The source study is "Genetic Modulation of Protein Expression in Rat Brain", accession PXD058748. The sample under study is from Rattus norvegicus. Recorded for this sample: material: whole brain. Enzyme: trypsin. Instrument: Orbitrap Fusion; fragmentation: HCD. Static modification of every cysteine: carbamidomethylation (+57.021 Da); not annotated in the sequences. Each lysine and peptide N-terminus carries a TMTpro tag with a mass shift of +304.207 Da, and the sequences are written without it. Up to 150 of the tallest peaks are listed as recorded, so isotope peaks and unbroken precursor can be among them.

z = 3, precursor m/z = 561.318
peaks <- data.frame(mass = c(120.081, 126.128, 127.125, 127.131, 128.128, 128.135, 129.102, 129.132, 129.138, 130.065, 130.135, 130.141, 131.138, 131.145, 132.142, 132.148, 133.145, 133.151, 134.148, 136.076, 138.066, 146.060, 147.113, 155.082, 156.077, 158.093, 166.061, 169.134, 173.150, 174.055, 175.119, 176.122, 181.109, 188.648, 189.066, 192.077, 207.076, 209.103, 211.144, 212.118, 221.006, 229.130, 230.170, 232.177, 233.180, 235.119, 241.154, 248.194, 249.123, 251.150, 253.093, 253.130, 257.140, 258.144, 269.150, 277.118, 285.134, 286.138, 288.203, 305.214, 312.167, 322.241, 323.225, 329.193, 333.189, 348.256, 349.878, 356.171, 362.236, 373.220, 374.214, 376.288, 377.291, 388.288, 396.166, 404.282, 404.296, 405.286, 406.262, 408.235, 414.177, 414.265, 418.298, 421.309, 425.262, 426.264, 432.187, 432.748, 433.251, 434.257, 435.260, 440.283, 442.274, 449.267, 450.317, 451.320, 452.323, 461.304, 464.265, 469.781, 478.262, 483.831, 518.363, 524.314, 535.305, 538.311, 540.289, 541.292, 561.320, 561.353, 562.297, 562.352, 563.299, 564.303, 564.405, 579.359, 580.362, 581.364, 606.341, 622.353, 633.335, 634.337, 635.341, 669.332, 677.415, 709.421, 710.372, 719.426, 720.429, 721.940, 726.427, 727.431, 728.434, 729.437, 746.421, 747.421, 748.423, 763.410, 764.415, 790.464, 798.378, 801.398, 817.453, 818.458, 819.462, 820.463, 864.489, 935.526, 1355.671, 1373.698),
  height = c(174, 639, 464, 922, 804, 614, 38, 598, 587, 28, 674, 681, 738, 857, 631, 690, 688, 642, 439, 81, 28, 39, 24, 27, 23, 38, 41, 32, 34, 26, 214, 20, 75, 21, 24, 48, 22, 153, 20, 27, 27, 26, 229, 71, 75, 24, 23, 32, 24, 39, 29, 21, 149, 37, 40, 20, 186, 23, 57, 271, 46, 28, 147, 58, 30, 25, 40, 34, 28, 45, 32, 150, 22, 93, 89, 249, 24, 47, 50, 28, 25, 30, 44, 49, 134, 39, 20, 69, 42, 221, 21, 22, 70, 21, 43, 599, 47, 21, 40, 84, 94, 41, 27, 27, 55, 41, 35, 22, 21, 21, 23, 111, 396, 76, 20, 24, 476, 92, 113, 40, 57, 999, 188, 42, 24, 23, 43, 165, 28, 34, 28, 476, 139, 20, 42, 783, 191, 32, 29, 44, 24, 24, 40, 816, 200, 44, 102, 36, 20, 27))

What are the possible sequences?
EEALAHFEK (very high, 99%)

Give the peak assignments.
451.320 [y(1)] | 580.362 [y(2)] | 727.431 [y(3)] | 864.489 [y(4)] | 432.748 [y(4)++] | 935.526 [y(5)] | 434.257 [b(1)] | 563.299 [b(2)] | 634.337 [b(3)] | 747.421 [b(4)] | 818.458 [b(5)] | 478.262 [b(6)++] | 562.352 [y(2)-H2O] | 709.421 [y(3)-H2O] | 406.262 [a(1)] | 535.305 [a(2)] | 606.341 [a(3)] | 719.426 [a(4)] | 790.464 [a(5)] | 561.320 [parent+++] | 181.109 [AH-CO internal] | 209.103 [AH internal] | 249.123 [FE-CO internal] | 257.140 [HF-CO internal] | 277.118 [FE internal] | 285.134 [HF internal] | 356.171 [AHF internal] | 396.166 [HFE-H2O internal] | 414.177 [HFE internal] | 120.081 [imm. F] | 305.214 [whole tag] | 126.128 [reporter] | 127.125 [reporter] | 127.131 [reporter] | 128.128 [reporter] | 128.135 [reporter] | 129.132 [reporter] | 129.138 [reporter] | 130.135 [reporter] | 130.141 [reporter] | 131.138 [reporter] | 131.145 [reporter] | 132.142 [reporter] | 132.148 [reporter] | 133.145 [reporter] | 133.151 [reporter] | 134.148 [reporter] | 258.144 [HF-CO internal M+1] | 286.138 [HF internal M+1] | 433.251 [y(4)++ M+1] | 435.260 [b(1) M+1] | 452.323 [y(1) M+1] | 564.303 [b(2) M+1] | 581.364 [y(2) M+1] | 635.341 [b(3) M+1] | 720.429 [a(4) M+1] | 728.434 [y(3) M+1] | 729.437 [y(3) M+2] | 748.423 [b(4) M+1] | 819.462 [b(5) M+1] | 820.463 [b(5) M+2]

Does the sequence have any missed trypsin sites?
Missed sites: 0.

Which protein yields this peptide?
RING-type E3 ubiquitin transferase (Trim36, F1LY63), residues 297 to 305.

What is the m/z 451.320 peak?
m/z 451.320 = y(1); the last residue (K), charge 1+.